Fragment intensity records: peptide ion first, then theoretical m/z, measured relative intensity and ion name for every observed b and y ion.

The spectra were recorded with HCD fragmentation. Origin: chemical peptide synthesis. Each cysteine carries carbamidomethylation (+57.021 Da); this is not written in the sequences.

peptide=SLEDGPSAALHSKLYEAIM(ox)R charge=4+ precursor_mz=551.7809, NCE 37
175.119=340 y1
201.123=999 b2
322.154=120 y2
330.166=80 b3
435.238=200 y3
506.276=400 y4
506.941=80 y13^3
520.284=100 y8^2
535.952=60 y14^3
563.800=160 y9^2
568.303=200 y15^3
587.310=130 y16^3
632.329=529 y10^2
635.318=440 y5
688.871=230 y11^2
706.361=70 y19^3
724.390=390 y12^2
759.909=370 y13^2
798.381=470 y6
803.424=609 y14^2
851.951=120 y15^2
880.462=160 y16^2
885.439=50 b17^2
911.466=400 y7
937.975=60 y17^2
1039.560=100 y8
1126.593=340 y9
1263.651=90 y10

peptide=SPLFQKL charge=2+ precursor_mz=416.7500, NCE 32
132.102=460 y1
185.092=659 b2
260.197=999 y2
298.176=260 b3
373.234=609 y6^2
388.255=180 y3
445.245=60 b4
535.324=769 y4
648.408=609 y5
745.461=90 y6

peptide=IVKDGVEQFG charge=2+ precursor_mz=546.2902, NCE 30
213.160=390 b2
223.108=999 y2
341.255=20 b3
351.166=80 y3
371.211=70 b7^2
435.240=210 b8^2
456.282=70 b4
480.209=30 y4
508.774=30 b9^2
513.303=30 b5
612.372=160 b6
636.299=20 y6
741.414=220 b7
869.473=639 b8
879.421=869 y8
978.489=290 y9

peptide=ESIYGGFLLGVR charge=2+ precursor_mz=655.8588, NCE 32
175.119=80 y1
217.082=190 b2
274.187=20 y2
330.166=90 b3
331.209=160 y3
444.293=130 y4
491.279=20 y9^2
557.377=140 y5
704.445=80 y6
761.467=240 y7
818.488=999 y8
981.552=779 y9
1094.636=60 y10

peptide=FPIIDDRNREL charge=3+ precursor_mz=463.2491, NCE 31
132.102=20 y1
245.128=40 b2
344.198=160 y5^2
401.712=669 y6^2
417.246=10 y3
459.225=210 y7^2
515.767=869 y8^2
531.289=30 y4
564.301=270 b9^2
572.309=999 y9^2
620.836=839 y10^2
687.390=20 y5